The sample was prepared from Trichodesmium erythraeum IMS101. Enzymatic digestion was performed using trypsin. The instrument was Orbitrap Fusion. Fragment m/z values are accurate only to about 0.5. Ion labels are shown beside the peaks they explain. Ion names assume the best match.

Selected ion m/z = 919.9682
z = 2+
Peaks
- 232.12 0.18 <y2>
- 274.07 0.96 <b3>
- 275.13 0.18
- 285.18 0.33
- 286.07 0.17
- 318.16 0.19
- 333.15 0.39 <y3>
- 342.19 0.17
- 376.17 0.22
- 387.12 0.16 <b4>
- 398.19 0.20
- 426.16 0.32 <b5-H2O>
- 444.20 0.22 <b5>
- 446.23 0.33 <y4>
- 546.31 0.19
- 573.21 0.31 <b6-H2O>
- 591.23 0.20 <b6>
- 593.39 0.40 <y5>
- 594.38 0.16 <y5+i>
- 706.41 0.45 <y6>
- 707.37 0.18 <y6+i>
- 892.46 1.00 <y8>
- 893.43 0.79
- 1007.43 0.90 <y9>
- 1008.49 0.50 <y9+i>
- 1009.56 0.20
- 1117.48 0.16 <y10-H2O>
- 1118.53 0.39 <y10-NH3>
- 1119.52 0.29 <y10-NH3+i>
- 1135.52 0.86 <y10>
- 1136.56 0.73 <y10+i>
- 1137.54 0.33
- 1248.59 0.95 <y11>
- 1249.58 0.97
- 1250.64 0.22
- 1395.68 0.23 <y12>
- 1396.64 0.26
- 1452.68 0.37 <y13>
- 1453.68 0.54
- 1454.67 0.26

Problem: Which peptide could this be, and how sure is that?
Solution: TGDLGFLQDGELFITGR, secure